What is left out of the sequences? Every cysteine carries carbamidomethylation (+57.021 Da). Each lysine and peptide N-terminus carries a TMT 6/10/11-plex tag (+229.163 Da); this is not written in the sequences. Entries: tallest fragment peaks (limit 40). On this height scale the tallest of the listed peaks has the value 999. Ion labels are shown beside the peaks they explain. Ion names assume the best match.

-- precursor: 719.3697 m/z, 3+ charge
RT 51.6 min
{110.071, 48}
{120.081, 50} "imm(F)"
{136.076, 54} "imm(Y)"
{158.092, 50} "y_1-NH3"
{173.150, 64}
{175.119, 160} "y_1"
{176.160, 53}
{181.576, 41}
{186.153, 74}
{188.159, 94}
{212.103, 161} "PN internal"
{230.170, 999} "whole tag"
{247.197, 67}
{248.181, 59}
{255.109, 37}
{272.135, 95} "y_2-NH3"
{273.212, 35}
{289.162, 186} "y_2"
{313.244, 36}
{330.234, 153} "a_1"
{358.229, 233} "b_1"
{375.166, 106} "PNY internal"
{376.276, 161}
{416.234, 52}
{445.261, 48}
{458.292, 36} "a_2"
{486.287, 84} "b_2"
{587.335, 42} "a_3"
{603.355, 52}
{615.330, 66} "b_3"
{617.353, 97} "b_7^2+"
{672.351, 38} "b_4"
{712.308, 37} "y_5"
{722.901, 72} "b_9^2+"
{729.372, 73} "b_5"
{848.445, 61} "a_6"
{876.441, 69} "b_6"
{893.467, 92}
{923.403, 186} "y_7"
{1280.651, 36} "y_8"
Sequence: QQEGGFKPNYMENR
Posterior probability: 0.99
Modified residues: only the fixed ones; Formula: C88[13C]8H148N24[15N]2O28S; Backbone bonds with an ion: 10 of 13; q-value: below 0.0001; Protein: Paraspeckle component 1 (Pspc1, Q8R326); Protein positions: 374-387; Species: Mus musculus; Observed mass: 2155.087 Da; Residues whose order the peaks leave open: P8-N9, Y10-E12

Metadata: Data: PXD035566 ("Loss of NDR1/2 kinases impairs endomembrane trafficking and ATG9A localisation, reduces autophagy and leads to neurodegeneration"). In terms of species, the sample is from Mus musculus. The study asks how loss of the kinases NDR1 and NDR2 in neurons affects brain proteostasis, endocytosis and autophagy. Hippocampi from five neuron-specific Ndr1/2 double knockout mice and five control littermates at postnatal day 20 were TMT 10-plex labelled and analysed for total proteome and phosphoproteome. Only two runs are deposited: one high-pH fraction of the total proteome acquired with two fragmentation methods. Sample details: strain: C57BL/6J background; material: hippocampus; time: postnatal day 20; extract: total proteome (phospho-enrichment flow-through), high-pH reversed-phase fraction; tmt mix: 5 control and 5 Ndr1/2 double knockout hippocampi; fraction: high-pH fraction 4. The sample was digested using trypsin. Fragmentation was carried out by HCD, with Orbitrap Eclipse as the instrument.